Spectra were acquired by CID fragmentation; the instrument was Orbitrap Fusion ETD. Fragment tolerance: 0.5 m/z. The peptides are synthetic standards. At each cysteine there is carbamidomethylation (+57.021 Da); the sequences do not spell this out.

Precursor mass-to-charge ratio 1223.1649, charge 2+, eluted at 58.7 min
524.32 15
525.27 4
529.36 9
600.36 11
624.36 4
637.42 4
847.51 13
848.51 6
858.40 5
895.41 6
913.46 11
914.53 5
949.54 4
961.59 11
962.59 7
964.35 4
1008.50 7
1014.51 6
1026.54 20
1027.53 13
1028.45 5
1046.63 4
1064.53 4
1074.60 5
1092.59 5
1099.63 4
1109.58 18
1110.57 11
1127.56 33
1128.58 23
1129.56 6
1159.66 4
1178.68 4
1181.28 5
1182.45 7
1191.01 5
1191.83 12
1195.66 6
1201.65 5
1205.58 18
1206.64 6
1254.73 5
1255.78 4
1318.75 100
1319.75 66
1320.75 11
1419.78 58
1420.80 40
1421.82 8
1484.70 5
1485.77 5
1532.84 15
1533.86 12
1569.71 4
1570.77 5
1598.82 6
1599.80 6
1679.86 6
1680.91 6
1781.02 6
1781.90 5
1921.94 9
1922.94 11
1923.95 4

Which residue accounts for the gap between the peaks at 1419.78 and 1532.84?
gap=113.06; residue=leucine or isoleucine (L/I); residue mass=113.08

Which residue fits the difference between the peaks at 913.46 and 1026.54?
The gap amounts to 113.08; the matching residue is leucine or isoleucine (L/I) at residue mass 113.08.

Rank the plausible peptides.
AVAIFYTM[Oxidation]ITPM[Oxidation]LNPLIYTLK
Confidence: confident

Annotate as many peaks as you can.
{"y4": 524.32, "y5": 637.42, "y7": 847.51, "y8": 961.59, "y9": 1074.60, "y11": 1318.75, "y12": 1419.78, "y13": 1532.84, "y14": 1679.86, "b8": 913.46, "b9": 1026.54, "b10": 1127.56, "b13": 1484.70, "b14": 1598.82, "b17": 1921.94, "y20-H2O++": 1178.68, "b8-H2O": 895.41, "b9-H2O": 1008.50, "b10-H2O": 1109.58, "a10": 1099.63, "a14": 1570.77, "y4 M+1": 525.27, "y7 M+1": 848.51, "b8 M+1": 914.53, "y8 M+1": 962.59, "b9 M+1": 1027.53, "b10-H2O M+1": 1110.57, "b10 M+1": 1128.58, "y11 M+1": 1319.75, "y12 M+1": 1420.80, "b13 M+1": 1485.77, "y13 M+1": 1533.86, "b14 M+1": 1599.80, "y14 M+1": 1680.91, "b17 M+1": 1922.94}

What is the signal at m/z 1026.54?
The peak at m/z 1026.54 is the ion b9, which here means the first 9 residues (AVAIFYTMI), charge 1+.

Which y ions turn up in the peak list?
y4, y5, y7, y8, y9, y11, y12, y13 and y14.

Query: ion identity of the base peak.
mz=1318.75; ion=y11; description=the last 11 residues (PMLNPLIYTLK), charge 1+